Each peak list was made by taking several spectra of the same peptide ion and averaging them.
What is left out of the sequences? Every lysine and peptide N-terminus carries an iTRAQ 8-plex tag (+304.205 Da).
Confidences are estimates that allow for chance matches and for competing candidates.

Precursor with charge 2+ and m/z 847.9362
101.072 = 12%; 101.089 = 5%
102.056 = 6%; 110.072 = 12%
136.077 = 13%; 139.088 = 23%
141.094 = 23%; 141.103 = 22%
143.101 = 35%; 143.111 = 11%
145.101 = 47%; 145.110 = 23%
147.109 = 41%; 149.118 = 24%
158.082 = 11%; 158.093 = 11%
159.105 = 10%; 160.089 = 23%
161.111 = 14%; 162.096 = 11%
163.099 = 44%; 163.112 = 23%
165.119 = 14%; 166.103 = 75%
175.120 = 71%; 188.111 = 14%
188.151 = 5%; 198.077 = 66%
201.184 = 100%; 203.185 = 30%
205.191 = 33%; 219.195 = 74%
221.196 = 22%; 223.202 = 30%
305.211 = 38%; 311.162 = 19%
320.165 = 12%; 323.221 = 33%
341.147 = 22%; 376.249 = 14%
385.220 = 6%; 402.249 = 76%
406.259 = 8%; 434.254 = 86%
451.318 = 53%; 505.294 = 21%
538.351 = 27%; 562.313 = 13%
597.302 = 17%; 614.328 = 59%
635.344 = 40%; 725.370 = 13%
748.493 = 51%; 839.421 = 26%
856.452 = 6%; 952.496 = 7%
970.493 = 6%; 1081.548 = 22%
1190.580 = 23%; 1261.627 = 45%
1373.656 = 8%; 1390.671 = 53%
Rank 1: EAGYNIEPDQVR [99%]
Modified residues: only the fixed ones; Chemical formula: C66[13C]7H115N20[15N]O25; Theoretical neutral mass: 1693.8578 Da; Matched intensity: 34%; Backbone bonds with an ion: 9 of 11; Residues whose order the peaks leave open: P8-D9, Q10-V11
Explained peaks: y1 +R (175.120), y3 +QV (402.249), y5 +PD (614.328), y7 +IE (856.452), y8 +N (970.493), y10 +GY (1190.580), y11 +A (1261.627), b1 +E (434.254), b2 +A (505.294), b3 +G (562.313), b4 +Y (725.370), b5 +N (839.421), b6 +I (952.496), b7 +E (1081.548), y1-NH3 (158.093), y3-NH3 (385.220), y5-NH3 (597.302), a1 (406.259), int. PDQ (341.147), immonium Q (101.072), immonium E (102.056), immonium Y (136.077), intact tag (305.211)

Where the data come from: The analysed material came from Escherichia coli. Fragmented by HCD.